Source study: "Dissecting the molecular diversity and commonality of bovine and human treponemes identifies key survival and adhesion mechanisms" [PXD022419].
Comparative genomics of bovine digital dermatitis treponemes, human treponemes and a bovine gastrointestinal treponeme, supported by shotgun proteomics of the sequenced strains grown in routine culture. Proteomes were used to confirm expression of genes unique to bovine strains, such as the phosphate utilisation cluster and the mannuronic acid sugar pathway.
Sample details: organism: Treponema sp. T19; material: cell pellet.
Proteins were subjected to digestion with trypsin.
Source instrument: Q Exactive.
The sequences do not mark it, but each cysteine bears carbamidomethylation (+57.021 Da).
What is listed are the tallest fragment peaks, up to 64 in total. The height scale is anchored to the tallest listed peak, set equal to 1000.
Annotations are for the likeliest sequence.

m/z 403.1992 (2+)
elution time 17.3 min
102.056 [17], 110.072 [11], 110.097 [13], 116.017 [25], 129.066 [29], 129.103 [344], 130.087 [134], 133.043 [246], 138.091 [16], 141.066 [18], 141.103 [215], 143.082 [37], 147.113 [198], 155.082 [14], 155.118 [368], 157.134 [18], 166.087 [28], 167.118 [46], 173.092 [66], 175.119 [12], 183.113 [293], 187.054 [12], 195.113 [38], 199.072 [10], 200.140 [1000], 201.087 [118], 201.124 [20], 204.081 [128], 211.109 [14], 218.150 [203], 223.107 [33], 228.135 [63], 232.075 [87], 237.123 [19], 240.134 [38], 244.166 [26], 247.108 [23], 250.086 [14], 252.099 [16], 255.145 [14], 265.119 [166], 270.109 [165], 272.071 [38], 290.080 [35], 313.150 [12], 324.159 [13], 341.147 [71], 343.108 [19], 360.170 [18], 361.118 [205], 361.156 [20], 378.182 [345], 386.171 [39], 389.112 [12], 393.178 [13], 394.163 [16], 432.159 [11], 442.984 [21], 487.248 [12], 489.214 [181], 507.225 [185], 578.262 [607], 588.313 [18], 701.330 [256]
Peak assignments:
m/z 147.113: y1
m/z 218.150: y2
m/z 378.182: y3
m/z 507.225: y4
m/z 578.262: y5
m/z 228.135: b2
m/z 129.103: y1-18
m/z 130.087: y1-17
m/z 201.124: y2-17
m/z 360.170: y3-18
m/z 361.156: y3-17
m/z 489.214: y4-18
m/z 211.109: b2-17
m/z 200.140: a2
m/z 173.092: AE-28 internal
m/z 201.087: AE internal
m/z 204.081: CA-28 internal
m/z 232.075: CA internal
m/z 272.071: EC-18 internal
m/z 290.080: EC internal
m/z 343.108: AEC-18 internal
m/z 361.118: AEC internal
m/z 432.159: AECA internal
m/z 102.056: imm. E
m/z 133.043: imm. C(cam)
Match: NIAECAK
Confidence: very high, 98%
Could also be: -
Mods: only the fixed ones | Elemental formula: C32H56N10O12S | Precursor mass error: +4.8 ppm | Matched intensity: 66% | Bond coverage: 5 of 6 | Neutral mass: 804.384 Da